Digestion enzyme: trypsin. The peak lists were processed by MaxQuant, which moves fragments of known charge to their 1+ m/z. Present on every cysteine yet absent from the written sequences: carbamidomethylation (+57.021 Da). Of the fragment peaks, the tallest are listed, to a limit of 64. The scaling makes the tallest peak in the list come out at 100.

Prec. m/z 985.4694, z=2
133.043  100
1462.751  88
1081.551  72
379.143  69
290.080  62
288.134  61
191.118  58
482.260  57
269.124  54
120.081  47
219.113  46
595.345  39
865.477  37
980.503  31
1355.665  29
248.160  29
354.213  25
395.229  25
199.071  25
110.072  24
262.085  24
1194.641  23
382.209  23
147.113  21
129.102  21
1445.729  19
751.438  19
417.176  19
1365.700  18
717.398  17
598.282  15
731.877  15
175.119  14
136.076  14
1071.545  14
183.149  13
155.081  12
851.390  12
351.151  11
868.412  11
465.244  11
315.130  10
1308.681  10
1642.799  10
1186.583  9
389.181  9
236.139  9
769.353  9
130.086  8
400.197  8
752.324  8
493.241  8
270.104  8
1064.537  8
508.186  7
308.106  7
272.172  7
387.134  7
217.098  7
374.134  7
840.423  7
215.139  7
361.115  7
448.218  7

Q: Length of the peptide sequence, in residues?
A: The peptide has 18 residues.

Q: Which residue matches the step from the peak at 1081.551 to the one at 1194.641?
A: gap=113.090; residue=leucine or isoleucine (L/I); residue mass=113.084

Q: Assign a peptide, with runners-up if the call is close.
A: AFCEPGNITDNGVLSFTK
Confidence in the match: very high

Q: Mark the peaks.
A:
m/z 120.081: F immonium
m/z 129.102: y1-H2O
m/z 130.086: y1-NH3
m/z 133.043: C(cam) immonium
m/z 147.113: y1
m/z 155.081: int. PG
m/z 191.118: a2
m/z 215.139: int. IT
m/z 219.113: b2
m/z 248.160: y2
m/z 262.085: int. CE-CO
m/z 269.124: int. PGN
m/z 290.080: int. CE
m/z 308.106: int. FC
m/z 351.151: a3
m/z 379.143: b3
m/z 382.209: int. PGNI
m/z 387.134: int. CEP
m/z 395.229: y3
m/z 482.260: y4
m/z 508.186: b4
m/z 595.345: y5
m/z 598.282: int. PGNITD
m/z 731.877: y14²⁺
m/z 751.438: y7
m/z 865.477: y8
m/z 980.503: y9
m/z 1081.551: y10
m/z 1194.641: y11
m/z 1308.681: y12
m/z 1365.700: y13
m/z 1445.729: y14-NH3
m/z 1462.751: y14

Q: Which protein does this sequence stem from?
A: Tyrosine--tRNA ligase (LOC126913064, A0A2H1V1Y3, Spodoptera frugiperda), residues 245 to 262.